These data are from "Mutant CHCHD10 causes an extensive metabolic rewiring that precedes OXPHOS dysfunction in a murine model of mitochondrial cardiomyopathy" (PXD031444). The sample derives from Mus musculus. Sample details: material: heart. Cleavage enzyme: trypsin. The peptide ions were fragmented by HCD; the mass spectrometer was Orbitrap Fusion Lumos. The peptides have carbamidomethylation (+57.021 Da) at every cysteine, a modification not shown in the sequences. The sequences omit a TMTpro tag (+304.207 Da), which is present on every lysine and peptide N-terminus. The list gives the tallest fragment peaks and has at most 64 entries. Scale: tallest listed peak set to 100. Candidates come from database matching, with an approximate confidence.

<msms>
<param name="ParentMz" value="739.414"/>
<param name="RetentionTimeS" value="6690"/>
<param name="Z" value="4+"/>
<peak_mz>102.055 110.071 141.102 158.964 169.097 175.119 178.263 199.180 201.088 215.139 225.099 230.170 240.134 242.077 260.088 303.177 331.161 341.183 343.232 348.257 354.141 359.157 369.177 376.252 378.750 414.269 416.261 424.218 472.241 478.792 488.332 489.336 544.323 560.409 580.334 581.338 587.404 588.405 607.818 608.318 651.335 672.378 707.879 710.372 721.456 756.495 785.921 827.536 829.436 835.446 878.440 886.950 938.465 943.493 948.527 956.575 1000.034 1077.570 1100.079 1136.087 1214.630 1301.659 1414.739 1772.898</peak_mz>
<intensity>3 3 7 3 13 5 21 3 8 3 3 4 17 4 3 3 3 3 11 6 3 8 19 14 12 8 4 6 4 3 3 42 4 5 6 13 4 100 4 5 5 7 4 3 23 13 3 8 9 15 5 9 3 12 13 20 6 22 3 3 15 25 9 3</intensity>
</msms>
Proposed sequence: ALVPAAELLDSGVISHELYQQLQR
How sure: very high
Chemical formula: C126[13C]7H217N33[15N]2O40
Theoretical neutral mass: 2953.6198 Da
Share of listed intensity explained: 78%
Backbone bonds with an ion: 21 of 23
Order taken from the database: P4-A5, G12-V13
Annotation:
588.405,b_3+
489.336,b_2+
1301.659,y_10+
1077.570,y_8+
956.575,b_7+
369.177,int. PAAE
240.134,int. PAA
1214.630,y_9+
835.446,y_6+
376.252,b_1+
169.097,int. PA
948.527,y_7+
756.495,b_5+
943.493,y_16++
1414.739,y_11+
886.950,y_15++
829.436,y_14++
827.536,b_6+
359.157,int. DSGV
201.088,int. AE
141.102,int. PA-CO
672.378,y_5+
1000.034,y_17++
348.257,a_1+
651.335,y_10++
560.409,a_3+
175.119,y_1+
878.440,y_15-NH3++
608.318,y_9++ iso1
707.879,y_11++
544.323,y_4+
607.818,y_9++
416.261,y_3+
242.077,int. DSG-H2O
1100.079,y_19++
225.099,int. SH
260.088,int. DSG
102.055,imm. E
785.921,y_13++
303.177,y_2+
110.071,imm. H
1772.898,y_15+
354.141,int. SHE